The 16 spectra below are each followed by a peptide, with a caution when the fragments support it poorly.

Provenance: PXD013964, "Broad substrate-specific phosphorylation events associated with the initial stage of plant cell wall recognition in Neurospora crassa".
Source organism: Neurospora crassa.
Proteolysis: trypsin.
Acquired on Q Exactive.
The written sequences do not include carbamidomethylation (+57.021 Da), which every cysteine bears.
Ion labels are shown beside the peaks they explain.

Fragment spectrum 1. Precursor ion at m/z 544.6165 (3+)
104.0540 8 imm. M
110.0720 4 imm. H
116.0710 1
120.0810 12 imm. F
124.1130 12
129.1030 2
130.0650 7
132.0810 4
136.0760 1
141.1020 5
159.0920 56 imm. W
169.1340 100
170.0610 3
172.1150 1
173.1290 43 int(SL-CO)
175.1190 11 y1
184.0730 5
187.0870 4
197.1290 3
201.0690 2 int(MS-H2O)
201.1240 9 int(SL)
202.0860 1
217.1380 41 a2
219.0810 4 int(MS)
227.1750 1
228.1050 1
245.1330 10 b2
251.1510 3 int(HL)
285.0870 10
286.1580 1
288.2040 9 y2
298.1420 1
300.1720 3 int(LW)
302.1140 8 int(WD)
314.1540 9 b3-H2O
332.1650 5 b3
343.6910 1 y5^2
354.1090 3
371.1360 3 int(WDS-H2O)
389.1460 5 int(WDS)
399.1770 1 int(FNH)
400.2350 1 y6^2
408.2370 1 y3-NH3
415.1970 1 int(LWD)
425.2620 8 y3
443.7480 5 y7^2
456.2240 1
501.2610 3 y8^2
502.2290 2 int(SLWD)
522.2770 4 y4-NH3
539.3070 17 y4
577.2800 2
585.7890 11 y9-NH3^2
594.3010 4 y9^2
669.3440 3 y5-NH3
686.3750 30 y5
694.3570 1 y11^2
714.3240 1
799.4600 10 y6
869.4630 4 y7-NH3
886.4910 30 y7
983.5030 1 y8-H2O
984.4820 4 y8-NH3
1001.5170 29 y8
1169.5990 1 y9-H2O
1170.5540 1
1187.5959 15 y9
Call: LMSLWDSLFNHLR (confidence 0.99)
Backbone bonds with an ion: 11 of 12

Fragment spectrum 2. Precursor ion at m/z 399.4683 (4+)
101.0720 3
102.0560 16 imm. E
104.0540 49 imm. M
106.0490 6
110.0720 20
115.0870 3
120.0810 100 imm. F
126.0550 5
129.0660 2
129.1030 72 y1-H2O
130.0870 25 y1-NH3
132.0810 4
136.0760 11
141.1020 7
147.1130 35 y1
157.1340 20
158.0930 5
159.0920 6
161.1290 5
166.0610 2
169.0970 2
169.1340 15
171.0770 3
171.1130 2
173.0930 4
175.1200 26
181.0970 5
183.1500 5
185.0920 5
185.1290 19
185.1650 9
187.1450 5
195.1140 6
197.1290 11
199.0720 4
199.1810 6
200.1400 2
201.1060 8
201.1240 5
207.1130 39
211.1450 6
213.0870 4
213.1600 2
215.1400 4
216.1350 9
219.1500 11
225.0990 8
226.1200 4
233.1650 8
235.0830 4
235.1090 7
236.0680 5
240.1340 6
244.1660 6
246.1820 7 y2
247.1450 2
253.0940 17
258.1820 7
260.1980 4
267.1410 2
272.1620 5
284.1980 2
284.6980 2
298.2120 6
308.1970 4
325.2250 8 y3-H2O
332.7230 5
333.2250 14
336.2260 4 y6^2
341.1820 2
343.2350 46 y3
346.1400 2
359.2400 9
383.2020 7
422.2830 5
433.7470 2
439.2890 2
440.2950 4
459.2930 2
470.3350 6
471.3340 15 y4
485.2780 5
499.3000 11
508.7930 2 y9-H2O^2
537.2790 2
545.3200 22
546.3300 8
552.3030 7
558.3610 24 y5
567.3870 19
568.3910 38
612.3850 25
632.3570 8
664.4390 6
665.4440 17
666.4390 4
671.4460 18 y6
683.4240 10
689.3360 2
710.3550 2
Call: MKETAESFLSKPVK (confidence 0.90)
Backbone bonds with an ion: 6 of 13

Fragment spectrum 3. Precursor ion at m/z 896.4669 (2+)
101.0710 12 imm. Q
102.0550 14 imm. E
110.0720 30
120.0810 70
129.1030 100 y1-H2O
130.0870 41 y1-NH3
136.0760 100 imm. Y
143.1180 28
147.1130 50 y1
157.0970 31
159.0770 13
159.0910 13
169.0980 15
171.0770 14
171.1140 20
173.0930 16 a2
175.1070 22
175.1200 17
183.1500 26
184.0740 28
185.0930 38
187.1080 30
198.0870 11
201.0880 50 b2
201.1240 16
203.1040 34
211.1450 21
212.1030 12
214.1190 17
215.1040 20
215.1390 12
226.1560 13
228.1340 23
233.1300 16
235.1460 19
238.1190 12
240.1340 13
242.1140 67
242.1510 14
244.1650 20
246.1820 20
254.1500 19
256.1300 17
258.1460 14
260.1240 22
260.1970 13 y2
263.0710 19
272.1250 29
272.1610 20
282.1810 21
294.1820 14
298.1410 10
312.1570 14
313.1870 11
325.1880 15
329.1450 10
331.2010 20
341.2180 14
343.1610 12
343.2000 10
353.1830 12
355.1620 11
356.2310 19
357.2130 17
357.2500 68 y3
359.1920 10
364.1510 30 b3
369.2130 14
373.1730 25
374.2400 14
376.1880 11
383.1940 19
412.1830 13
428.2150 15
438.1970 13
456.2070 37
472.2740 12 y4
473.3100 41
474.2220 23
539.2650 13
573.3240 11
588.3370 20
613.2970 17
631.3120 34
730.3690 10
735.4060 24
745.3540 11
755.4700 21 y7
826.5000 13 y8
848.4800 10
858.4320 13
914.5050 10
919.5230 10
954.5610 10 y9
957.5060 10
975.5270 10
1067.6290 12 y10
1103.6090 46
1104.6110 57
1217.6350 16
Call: AEYVDM[Oxidation]IQAGILDPLK (confidence 0.99)
Backbone bonds with an ion: 10 of 15

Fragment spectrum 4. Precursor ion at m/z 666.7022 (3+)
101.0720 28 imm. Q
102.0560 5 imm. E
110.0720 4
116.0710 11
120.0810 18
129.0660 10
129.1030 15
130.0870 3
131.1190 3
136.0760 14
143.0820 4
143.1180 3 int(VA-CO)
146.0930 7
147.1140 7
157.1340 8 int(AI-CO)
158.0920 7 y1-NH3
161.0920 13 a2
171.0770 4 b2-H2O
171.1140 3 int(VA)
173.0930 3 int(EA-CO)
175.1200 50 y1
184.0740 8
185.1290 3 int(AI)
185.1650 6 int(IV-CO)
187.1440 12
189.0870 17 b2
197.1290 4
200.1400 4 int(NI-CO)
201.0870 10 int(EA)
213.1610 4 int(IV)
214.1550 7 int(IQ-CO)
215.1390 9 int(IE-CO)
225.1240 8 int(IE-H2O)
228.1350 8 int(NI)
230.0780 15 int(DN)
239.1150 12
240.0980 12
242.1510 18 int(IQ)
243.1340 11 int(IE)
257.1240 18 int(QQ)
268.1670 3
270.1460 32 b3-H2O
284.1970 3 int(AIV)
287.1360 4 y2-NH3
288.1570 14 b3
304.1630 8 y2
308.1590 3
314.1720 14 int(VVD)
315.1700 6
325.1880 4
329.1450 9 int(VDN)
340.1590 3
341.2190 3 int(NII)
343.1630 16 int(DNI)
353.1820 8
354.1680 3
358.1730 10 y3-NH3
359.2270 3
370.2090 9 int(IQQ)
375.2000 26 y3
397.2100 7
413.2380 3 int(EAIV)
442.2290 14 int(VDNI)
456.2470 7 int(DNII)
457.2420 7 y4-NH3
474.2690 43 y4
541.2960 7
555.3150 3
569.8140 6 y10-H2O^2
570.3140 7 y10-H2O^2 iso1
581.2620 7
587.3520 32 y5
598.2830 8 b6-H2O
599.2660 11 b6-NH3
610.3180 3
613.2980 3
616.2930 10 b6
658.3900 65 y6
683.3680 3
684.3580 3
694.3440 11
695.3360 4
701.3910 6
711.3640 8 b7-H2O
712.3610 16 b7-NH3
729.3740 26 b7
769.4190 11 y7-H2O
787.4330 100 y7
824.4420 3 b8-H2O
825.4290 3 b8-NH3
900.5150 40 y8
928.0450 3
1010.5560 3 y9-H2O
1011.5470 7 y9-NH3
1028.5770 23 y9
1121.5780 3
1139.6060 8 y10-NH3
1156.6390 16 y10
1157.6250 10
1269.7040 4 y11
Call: TSVVDNIIQQIEAIVAER (confidence 0.99)
Backbone bonds with an ion: 14 of 17

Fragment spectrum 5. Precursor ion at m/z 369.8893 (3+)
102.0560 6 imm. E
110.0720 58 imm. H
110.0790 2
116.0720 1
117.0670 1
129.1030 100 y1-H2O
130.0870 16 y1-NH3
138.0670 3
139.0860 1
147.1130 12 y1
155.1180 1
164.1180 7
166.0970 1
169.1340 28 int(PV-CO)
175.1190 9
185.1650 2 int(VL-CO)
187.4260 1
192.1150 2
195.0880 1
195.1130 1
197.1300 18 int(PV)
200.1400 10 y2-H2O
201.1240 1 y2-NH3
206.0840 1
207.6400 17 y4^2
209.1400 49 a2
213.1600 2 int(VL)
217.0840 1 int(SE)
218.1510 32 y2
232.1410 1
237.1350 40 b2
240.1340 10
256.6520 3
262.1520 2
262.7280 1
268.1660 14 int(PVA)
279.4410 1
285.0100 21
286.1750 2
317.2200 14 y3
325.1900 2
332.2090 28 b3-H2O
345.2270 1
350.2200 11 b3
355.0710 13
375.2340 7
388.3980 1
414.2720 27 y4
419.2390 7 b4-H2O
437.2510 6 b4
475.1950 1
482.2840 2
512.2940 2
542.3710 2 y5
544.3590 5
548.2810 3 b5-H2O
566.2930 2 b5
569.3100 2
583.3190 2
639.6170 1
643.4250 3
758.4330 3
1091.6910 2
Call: HVLSEKPVAK (confidence 0.99)
Backbone bonds with an ion: 8 of 9

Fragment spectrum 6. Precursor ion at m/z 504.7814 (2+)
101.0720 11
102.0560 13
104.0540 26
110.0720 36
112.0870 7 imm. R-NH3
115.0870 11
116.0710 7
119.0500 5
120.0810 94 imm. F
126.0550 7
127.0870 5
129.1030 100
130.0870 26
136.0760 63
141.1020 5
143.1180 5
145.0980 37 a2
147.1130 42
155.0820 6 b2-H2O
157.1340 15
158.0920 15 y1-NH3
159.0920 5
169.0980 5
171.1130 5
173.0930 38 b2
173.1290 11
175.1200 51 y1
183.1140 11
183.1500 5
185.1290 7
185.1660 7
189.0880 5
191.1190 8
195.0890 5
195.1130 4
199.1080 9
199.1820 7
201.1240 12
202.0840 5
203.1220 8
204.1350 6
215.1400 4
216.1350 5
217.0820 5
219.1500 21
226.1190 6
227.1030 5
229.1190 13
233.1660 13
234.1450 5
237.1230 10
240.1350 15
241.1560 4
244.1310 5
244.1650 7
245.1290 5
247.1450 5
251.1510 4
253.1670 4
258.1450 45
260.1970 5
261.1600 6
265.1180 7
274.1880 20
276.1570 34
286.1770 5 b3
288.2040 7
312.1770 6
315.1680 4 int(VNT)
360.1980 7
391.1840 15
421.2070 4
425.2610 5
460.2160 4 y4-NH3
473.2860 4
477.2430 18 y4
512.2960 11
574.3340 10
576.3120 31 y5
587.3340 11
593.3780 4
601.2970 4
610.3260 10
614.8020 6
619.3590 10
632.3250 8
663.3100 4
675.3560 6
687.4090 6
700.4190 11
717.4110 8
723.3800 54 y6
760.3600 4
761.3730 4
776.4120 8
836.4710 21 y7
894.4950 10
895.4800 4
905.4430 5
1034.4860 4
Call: TAIFVNTSR (confidence 0.90)
Backbone bonds with an ion: 5 of 8

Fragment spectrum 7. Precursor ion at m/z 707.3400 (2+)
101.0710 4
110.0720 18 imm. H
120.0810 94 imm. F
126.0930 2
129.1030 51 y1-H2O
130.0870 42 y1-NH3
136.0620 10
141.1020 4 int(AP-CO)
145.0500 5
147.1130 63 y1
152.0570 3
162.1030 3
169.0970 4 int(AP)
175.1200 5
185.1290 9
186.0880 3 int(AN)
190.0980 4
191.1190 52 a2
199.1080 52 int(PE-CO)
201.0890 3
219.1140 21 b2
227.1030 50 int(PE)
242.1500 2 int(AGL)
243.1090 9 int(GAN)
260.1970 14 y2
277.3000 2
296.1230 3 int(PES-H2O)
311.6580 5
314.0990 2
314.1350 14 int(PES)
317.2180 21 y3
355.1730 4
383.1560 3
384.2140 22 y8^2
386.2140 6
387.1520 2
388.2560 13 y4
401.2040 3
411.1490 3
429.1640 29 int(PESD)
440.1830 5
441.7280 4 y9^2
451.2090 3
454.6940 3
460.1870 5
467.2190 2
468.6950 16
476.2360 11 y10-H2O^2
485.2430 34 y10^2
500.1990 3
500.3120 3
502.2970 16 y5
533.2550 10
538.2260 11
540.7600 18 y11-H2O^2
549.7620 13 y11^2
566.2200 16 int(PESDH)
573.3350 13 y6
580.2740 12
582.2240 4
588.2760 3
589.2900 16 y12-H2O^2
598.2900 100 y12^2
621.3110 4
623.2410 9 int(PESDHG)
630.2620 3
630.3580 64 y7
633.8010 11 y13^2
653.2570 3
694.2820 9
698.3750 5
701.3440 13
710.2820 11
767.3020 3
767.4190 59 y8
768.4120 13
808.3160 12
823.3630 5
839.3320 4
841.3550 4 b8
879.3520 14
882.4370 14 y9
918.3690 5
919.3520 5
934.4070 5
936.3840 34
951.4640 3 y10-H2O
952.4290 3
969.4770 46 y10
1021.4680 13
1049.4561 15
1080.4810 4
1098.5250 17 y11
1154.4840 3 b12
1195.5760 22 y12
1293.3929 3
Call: FAPESDHGANAGLK (confidence 0.99)
Backbone bonds with an ion: 13 of 13

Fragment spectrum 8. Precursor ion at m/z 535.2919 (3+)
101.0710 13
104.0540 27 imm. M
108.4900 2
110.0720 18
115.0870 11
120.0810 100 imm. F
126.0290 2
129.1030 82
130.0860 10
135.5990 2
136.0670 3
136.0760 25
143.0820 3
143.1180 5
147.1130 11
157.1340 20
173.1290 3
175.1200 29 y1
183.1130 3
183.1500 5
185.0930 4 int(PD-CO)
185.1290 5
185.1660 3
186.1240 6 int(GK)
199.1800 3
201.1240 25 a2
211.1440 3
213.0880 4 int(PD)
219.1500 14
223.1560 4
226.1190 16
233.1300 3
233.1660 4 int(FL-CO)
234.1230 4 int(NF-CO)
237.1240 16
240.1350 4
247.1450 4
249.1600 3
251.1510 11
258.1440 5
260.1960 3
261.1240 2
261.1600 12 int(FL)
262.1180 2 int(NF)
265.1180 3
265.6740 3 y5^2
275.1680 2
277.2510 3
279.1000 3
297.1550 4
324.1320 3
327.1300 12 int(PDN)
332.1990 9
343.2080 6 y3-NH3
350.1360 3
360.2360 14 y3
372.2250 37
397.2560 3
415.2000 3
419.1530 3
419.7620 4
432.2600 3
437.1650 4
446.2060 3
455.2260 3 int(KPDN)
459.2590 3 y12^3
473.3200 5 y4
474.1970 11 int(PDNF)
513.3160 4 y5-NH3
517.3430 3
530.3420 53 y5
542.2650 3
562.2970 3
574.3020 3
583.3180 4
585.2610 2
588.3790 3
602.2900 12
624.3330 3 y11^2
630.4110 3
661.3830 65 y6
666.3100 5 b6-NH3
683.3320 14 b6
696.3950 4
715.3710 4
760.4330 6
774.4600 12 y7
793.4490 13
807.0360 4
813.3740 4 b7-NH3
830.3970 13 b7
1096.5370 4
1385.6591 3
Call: DIKPDNFLMGIGKR (confidence 0.99)
Backbone bonds with an ion: 9 of 13

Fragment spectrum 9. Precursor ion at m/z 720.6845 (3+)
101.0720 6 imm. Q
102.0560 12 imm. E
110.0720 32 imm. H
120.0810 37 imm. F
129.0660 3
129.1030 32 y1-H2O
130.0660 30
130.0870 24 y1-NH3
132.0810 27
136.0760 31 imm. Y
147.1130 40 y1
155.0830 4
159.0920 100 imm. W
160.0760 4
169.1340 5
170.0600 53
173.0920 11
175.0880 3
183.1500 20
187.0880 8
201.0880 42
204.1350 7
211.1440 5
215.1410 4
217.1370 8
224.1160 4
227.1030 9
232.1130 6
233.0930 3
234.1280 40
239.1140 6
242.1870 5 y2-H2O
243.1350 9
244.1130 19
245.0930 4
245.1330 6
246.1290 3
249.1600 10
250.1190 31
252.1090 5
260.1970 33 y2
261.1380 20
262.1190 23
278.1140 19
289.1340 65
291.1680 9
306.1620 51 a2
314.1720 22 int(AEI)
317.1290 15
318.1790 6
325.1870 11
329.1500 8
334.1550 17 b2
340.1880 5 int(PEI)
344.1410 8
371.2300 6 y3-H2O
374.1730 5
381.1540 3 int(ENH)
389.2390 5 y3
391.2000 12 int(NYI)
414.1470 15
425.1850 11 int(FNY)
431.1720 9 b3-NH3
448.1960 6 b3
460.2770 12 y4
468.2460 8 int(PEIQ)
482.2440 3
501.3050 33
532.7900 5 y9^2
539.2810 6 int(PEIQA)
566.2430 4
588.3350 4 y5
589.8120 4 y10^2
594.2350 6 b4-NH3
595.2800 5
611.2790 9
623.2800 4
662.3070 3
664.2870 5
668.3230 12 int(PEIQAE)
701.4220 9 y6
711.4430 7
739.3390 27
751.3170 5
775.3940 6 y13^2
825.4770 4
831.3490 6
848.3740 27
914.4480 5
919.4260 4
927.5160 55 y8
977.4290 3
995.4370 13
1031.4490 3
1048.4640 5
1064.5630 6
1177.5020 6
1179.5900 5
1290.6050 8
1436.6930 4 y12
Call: WFNYIEENHPEIQAEIK (confidence 0.99)
Backbone bonds with an ion: 13 of 16

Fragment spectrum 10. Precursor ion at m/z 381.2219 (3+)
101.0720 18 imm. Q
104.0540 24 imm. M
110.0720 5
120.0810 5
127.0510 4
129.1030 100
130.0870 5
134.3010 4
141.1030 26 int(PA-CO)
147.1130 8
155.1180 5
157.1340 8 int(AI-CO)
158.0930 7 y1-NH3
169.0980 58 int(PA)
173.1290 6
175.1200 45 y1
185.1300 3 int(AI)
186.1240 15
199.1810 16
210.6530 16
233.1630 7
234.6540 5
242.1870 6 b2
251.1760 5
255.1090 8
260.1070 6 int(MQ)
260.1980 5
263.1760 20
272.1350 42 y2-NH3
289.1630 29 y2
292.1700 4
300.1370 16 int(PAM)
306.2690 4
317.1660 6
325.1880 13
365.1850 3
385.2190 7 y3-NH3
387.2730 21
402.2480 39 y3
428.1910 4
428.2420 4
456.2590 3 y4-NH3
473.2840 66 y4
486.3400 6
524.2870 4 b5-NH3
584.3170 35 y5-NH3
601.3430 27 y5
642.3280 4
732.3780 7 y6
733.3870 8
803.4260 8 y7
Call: LKPAMQAINR (confidence 0.98)
Backbone bonds with an ion: 8 of 9

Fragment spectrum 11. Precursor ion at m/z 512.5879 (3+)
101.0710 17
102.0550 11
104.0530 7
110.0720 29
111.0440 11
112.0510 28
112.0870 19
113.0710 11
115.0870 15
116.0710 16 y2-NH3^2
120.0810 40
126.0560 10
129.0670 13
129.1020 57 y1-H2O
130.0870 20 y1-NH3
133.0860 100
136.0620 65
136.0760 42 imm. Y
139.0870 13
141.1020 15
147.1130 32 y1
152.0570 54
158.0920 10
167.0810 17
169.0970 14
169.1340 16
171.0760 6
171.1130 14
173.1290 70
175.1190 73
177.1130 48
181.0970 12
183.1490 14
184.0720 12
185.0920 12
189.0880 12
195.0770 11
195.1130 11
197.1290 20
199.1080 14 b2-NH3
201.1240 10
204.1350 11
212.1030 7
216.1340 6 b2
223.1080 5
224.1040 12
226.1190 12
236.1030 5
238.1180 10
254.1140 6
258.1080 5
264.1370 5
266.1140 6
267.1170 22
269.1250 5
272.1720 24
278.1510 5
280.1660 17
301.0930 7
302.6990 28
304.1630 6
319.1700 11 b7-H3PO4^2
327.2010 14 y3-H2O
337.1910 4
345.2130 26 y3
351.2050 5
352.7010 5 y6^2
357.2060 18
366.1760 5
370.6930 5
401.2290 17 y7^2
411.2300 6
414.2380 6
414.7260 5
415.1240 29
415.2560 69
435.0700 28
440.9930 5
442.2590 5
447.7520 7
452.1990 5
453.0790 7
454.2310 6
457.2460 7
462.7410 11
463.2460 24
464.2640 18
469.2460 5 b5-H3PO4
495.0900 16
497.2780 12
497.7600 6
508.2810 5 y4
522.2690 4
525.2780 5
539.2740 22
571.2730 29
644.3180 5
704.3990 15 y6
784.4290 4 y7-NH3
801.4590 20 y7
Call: SKSS[Phospho]PAPPPVYPTK (confidence 0.65); else SKS[Phospho]SPAPPPVYPTK (confidence 0.25)
Same sequence; the site is what is uncertain.

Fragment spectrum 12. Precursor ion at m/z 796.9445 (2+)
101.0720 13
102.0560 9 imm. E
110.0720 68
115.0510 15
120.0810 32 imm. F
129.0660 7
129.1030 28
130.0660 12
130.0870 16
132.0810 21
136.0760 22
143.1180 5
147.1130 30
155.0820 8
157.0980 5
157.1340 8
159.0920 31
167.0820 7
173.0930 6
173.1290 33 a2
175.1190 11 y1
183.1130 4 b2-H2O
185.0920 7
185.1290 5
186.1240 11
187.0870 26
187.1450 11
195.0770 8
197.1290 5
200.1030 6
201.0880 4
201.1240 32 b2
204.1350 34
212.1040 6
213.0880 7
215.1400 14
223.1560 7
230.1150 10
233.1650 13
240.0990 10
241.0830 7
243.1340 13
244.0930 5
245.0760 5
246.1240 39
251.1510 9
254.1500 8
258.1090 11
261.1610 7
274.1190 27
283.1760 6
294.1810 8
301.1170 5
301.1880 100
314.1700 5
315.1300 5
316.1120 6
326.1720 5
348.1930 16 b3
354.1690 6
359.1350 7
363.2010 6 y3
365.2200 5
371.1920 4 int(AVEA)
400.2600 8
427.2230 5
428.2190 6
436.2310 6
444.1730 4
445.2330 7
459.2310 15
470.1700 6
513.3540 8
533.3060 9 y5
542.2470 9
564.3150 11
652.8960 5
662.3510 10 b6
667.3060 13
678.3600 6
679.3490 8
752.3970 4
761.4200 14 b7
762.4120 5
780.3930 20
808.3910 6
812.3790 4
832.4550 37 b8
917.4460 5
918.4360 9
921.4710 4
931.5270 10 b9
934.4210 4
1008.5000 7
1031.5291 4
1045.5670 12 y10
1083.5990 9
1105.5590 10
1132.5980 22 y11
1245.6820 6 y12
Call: TVFLSNVAVEAVTSR (confidence 0.90)
Backbone bonds with an ion: 11 of 14

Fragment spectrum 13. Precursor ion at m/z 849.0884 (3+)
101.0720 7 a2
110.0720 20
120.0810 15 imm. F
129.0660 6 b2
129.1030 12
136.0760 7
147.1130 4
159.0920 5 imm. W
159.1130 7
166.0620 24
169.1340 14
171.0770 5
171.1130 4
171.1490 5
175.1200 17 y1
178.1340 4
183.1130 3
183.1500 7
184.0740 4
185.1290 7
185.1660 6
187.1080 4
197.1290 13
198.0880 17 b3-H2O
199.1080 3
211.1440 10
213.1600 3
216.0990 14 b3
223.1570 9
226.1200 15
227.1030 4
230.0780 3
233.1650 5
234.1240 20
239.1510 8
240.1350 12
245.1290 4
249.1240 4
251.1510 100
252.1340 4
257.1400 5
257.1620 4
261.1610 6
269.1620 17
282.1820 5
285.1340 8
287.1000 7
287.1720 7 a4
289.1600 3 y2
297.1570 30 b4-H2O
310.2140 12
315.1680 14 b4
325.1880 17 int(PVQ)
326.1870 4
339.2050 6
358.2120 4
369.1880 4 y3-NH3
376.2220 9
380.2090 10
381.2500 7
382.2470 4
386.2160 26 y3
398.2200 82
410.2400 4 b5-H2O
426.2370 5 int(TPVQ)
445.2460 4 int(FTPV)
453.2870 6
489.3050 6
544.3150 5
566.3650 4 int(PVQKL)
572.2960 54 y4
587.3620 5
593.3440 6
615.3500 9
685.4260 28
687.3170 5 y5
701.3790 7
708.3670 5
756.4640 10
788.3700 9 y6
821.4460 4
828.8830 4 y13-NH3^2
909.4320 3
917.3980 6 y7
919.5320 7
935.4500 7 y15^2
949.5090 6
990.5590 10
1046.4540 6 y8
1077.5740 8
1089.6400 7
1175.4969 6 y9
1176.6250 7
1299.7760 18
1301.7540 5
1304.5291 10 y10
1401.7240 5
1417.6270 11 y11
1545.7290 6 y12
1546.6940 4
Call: GASVIFTPVQKLEEEETDWPNR (confidence 0.99)
Backbone bonds with an ion: 16 of 21

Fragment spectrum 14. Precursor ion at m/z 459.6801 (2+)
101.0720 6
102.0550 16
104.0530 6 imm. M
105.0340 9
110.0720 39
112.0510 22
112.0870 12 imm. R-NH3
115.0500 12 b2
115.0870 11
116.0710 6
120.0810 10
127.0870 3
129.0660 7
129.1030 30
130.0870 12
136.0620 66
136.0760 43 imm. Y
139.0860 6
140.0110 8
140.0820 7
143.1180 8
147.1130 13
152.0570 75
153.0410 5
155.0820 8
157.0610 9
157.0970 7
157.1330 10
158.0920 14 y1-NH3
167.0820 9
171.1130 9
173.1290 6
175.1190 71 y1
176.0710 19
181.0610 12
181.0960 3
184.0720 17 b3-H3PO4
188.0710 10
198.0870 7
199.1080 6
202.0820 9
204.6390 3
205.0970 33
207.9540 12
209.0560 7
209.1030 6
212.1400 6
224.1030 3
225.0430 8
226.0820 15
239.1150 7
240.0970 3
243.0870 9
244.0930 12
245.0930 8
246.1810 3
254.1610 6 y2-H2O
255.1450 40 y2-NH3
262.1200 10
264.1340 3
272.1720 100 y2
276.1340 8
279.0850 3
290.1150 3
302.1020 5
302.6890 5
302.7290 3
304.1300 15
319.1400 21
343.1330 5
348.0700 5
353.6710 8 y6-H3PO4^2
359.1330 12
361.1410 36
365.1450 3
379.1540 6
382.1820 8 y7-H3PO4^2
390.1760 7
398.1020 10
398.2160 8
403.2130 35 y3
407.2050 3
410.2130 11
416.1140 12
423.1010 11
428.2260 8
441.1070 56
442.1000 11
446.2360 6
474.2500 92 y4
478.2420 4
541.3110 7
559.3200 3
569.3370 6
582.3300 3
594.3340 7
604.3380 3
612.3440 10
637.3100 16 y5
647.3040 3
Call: GGS[Phospho]YAMPR (confidence 0.99)
Backbone bonds with an ion: 6 of 7

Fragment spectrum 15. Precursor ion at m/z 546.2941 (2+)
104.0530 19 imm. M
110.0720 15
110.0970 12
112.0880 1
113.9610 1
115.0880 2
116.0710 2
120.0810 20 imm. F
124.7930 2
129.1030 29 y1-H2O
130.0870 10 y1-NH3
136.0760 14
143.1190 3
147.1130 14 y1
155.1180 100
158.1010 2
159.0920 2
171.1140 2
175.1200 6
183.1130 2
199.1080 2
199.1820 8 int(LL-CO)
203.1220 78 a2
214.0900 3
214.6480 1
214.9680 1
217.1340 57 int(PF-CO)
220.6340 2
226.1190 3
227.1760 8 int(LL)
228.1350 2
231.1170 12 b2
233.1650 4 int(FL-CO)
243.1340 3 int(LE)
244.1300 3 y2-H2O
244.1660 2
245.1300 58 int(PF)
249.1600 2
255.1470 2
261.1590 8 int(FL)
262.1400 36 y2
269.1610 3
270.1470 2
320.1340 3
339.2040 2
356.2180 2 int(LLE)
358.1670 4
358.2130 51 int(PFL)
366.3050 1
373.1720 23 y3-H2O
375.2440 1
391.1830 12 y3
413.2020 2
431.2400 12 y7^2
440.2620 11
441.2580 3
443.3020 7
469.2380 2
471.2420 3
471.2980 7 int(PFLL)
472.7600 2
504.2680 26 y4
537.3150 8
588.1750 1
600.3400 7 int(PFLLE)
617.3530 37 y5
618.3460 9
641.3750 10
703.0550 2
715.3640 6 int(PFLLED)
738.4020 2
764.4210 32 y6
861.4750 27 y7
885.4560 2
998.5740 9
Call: VMPFLLEDK (confidence 0.99)
Backbone bonds with an ion: 7 of 8

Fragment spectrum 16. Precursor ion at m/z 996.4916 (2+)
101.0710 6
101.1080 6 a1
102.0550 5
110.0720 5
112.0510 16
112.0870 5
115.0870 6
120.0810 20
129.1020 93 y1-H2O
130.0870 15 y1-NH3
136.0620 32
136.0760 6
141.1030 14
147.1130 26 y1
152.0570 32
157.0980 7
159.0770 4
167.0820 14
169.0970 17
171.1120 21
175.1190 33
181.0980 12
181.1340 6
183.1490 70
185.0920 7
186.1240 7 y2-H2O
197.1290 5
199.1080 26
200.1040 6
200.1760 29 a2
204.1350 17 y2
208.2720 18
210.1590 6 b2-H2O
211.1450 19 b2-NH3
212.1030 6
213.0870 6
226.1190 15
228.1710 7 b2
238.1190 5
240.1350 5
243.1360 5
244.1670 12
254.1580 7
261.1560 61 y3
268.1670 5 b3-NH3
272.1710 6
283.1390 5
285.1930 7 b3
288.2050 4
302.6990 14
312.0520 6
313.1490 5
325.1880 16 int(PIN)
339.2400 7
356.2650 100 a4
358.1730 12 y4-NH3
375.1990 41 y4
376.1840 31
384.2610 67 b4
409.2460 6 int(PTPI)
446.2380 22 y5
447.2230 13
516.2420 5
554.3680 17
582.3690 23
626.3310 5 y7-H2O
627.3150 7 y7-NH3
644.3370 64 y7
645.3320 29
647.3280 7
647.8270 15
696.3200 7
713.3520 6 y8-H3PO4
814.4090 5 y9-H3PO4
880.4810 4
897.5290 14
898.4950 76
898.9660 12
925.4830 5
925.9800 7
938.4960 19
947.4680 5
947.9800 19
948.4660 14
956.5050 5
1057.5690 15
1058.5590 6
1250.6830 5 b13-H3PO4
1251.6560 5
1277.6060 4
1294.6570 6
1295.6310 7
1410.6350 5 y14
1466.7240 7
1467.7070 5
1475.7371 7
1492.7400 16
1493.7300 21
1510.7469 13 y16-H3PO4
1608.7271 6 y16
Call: KVGVPTPINSSTS[Phospho]PTANGGK (confidence 0.85)
Backbone bonds with an ion: 10 of 19